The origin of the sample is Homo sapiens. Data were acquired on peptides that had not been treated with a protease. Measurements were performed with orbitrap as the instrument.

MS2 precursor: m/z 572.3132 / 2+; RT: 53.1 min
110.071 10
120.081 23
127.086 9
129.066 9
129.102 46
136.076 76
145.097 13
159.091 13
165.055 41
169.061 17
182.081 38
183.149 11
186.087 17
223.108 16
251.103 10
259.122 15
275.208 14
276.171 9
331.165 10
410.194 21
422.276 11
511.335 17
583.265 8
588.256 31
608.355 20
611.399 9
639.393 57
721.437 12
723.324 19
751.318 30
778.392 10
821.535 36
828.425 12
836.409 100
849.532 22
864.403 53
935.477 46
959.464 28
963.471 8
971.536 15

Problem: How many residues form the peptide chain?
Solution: Length: 9 residues.

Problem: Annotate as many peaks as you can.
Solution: 120.081 immonium F; 129.102 y1-H2O; 136.076 immonium Y; 145.097 a2; 159.091 immonium W; 275.208 y2; 422.276 y3; 608.355 y4; 721.437 y5; 971.536 y7

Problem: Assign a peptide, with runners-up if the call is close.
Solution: ATSYLWFKK [almost certain, 99%]
Another precursor seems to contribute: GQMDRYLVY (2+), giving 182.081 y1; 186.087 b2; 588.256 b5; 751.318 b6; 828.425 y6; 864.403 b7; 959.464 y7; 963.471 b8